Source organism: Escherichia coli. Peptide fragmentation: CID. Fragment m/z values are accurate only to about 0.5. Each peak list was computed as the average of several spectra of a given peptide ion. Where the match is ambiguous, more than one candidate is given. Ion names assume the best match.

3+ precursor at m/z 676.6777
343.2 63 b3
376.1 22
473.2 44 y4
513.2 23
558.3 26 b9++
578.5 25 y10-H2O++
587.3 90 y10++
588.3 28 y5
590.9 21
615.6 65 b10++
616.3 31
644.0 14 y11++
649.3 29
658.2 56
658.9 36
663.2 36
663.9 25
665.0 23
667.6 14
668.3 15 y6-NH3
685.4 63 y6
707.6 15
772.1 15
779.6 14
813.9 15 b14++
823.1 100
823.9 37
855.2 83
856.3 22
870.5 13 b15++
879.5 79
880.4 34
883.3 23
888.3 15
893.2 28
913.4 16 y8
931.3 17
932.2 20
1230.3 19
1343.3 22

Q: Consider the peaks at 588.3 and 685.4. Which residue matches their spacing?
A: The match is proline (P): gap 97.1, residue mass 97.1.

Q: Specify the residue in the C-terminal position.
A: R = arginine.

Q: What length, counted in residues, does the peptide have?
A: 17 amino acid residues.

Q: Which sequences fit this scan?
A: DVQHVYLPYDLPDALNR
Certainty: 99%

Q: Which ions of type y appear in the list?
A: y4, y5, y6, y8, y10 and y11.

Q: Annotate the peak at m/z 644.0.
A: m/z 644.0 is y11++: the last 11 residues (LPYDLPDALNR), charge 2+.

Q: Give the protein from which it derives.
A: 3-deoxy-D-manno-octulosonic acid transferase (waaA, P0AC75), residues 100 to 116.